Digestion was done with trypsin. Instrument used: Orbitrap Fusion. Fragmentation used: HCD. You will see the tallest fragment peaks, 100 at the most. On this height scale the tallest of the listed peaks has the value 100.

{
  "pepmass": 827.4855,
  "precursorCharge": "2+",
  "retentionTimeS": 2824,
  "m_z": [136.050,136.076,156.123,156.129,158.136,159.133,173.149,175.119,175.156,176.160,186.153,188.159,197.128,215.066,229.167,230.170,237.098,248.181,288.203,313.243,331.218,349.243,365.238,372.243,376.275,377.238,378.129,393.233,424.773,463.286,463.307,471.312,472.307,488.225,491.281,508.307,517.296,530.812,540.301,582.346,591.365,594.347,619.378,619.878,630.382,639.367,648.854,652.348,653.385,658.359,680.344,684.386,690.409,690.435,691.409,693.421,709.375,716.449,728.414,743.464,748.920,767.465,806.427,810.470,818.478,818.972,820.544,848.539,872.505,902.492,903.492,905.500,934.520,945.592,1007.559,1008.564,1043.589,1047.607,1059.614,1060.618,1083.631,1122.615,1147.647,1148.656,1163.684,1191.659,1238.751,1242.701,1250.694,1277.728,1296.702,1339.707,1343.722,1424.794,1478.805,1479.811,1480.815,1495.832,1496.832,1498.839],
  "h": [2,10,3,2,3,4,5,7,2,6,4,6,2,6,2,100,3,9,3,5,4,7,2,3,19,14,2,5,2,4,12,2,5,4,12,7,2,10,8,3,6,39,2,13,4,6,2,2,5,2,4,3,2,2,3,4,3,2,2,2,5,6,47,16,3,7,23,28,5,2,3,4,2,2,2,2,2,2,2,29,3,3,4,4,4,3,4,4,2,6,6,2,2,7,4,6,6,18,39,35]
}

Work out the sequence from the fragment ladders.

The neutral mass calculated from the precursor m/z 827.4855 and charge 2+ is 1652.956 Da.

Beginning at water plus a proton (19.018), read the y ions from the C-terminus:
y1 376.275: +357.257 = K(+229.16)
y2 463.307: +87.032 = S
y3 594.347: +131.040 = M
y4 709.375: +115.028 = D
y5 806.427: +97.052 = P
y6 1163.684: +357.257 = K(+229.16)
y7 1277.728: +114.044 = N
Spacing between the final y ion and MH+: 376.24 = F with the terminal +229.16

b-ion ladder, read starting at the N-terminus, from a single proton (1.007):
b1 377.238: +376.231 = F with the terminal +229.16
b2 491.281: +114.043 = N
b3 848.539: +357.258 = K(+229.16)
b4 945.592: +97.053 = P
b5 1060.618: +115.026 = D
b6 1191.659: +131.041 = M
Step from the last b ion to MH+ less water: 444.29 = a gap consistent with K(+229.16) + S

We match the spectrum to (+229.16)-FNK(+229.16)PDMSK(+229.16), calculated mass 1652.953 Da.

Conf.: 99%
Assigned peaks:
mz,ion
230.170,cleaved tag
349.243,a1+
376.275,y1+
377.238,b1+
463.286,a2+
463.307,y2+
491.281,b2+
530.812,b5++
582.346,y6++
594.347,y3+
639.367,y7++
684.386,internal NK(+229.16)PD
709.375,y4+
806.427,y5+
818.478,precursor-H2O++
818.972,precursor-NH3++
820.544,a3+
848.539,b3+
945.592,b4+
1043.589,b5-NH3+
1060.618,b5+
1163.684,y6+
1191.659,b6+
1277.728,y7+